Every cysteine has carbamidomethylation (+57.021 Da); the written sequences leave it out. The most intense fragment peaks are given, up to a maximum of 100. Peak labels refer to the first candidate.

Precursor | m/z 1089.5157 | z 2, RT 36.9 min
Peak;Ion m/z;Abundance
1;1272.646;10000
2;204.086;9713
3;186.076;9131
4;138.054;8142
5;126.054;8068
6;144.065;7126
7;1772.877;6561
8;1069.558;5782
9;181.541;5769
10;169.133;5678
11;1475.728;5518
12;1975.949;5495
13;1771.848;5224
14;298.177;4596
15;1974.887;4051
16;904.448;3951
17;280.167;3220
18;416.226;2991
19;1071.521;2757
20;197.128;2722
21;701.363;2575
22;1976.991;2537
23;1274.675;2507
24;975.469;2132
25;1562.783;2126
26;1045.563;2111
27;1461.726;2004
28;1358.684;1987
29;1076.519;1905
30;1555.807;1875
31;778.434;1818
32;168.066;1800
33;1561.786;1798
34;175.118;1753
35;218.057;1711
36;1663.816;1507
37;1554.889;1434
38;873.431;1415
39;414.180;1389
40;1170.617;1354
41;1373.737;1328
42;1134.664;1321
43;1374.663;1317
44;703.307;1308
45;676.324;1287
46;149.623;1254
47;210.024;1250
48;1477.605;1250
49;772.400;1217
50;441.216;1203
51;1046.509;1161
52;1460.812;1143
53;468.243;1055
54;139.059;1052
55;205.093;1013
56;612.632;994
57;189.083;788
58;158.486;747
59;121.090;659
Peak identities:
175.118  y(1)
416.226  y(4)
701.363  y(7)
772.400  y(8)
873.431  y(9)
1069.558  y(11)
1170.617  y(12)
1358.684  y(14)
218.057  b(2)
414.180  b(4)
703.307  b(7)
1071.521  b(11)
138.054  HexNAc fragment
144.065  HexNAc fragment
168.066  HexNAc-2H2O
186.076  HexNAc-H2O
204.086  HexNAc
1771.848  Y0
280.167  internal PVT-H2O
298.177  internal PVT
139.059  HexNAc fragment isotope
First choice: GCPVTSTPVTAPSTPSGR plus O-linked sugar of composition HexNAc2 (+406.159 Da), site not determined
P(correct): 0.90
Observed mass: 2177.017 Da

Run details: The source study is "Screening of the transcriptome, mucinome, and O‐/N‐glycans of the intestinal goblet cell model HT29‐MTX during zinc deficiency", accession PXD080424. The sample material stems from Homo sapiens. Proteolysis was carried out with trypsin. Run on Orbitrap Eclipse, fragmented with HCD.